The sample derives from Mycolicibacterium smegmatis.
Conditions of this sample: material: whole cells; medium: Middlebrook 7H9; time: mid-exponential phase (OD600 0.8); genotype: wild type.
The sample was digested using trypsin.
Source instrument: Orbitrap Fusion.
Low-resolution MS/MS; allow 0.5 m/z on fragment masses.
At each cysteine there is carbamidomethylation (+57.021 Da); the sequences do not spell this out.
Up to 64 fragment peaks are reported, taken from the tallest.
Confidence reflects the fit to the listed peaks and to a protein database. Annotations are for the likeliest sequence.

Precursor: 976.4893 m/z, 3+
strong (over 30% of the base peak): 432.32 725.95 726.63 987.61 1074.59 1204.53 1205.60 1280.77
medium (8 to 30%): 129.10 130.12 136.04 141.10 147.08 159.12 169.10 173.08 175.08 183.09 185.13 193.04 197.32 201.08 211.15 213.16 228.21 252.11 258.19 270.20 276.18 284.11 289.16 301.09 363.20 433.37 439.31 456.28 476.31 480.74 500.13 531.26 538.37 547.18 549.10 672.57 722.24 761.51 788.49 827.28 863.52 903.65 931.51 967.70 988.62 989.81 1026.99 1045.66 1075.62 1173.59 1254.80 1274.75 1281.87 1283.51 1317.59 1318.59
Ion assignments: imm. Y (136.04); imm. W (159.12); y1 (175.08); y2-18 (228.21); b3-17 (284.11); b3 (301.09); y3 (432.32); y4 (547.18); y6 (761.51); b9 (931.51); y8 (987.61); y9 (1074.59); y10 (1173.59); b12 (1204.53); b12 iso1 (1205.60); y11 (1274.75); b13 (1317.59); b13 iso1 (1318.59)
Possible sequences:
* SGRPLEYGAGSELPAPATVSPELTDWAR: 0.99
Chemical formula: C129H199N35O43 | Explained intensity: 31% | Bond coverage: 12 of 27 | Source protein: Rhodanese-like protein (MSMEI_4477, I7GCJ2) | Position in protein: 225-252 | Protein's organism: Mycolicibacterium smegmatis | Measured neutral mass: 2926.446 Da